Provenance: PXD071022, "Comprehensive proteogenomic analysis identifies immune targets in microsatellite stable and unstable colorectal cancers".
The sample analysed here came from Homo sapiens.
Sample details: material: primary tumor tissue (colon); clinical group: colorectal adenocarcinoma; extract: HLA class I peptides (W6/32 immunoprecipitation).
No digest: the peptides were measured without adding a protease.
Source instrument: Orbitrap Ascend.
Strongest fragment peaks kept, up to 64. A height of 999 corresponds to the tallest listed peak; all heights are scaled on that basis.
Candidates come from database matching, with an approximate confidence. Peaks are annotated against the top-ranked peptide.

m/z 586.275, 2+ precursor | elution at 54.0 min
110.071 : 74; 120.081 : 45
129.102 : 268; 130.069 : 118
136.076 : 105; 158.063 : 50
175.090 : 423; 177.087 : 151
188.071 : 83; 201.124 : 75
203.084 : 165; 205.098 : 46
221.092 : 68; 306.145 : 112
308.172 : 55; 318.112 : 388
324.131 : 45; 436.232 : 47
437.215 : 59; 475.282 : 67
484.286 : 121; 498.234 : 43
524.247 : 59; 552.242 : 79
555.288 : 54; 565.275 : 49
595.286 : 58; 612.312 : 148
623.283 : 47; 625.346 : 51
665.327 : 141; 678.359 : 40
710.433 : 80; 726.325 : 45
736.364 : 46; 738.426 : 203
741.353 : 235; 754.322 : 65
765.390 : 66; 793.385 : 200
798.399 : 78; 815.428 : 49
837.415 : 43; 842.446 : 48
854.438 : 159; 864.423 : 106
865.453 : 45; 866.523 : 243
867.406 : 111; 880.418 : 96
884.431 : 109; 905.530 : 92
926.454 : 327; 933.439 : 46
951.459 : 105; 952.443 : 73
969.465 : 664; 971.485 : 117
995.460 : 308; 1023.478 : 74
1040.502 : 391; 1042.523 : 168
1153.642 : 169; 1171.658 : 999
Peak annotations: 110.071 -> H immonium, 175.090 -> a(2), 177.087 -> y(2), 203.084 -> b(2), 308.172 -> int GHL, 318.112 -> b(3), 324.131 -> int EGH, 436.232 -> int GHLQ, 437.215 -> int LEGH, 498.234 -> b(9)^2, 555.288 -> y(5), 595.286 -> y(6)-17, 612.312 -> y(6), 726.325 -> a(7), 741.353 -> y(7), 754.322 -> b(7), 837.415 -> y(8)-17, 854.438 -> y(8), 867.406 -> b(8), 951.459 -> y(9)-18, 952.443 -> y(9)-17, 969.465 -> y(9), 995.460 -> b(9), 1023.478 -> y(10)-17, 1040.502 -> y(10)
Assignment: MADLEGHLQSA, 0.99
Molecular formula: C48H78N14O18S
Bonds covered: 9 of 10
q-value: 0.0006
Protein: Golgin subfamily A member 3 (GOLGA3, Q08378)
Organism: Homo sapiens
Precursor neutral mass: 1170.535 Da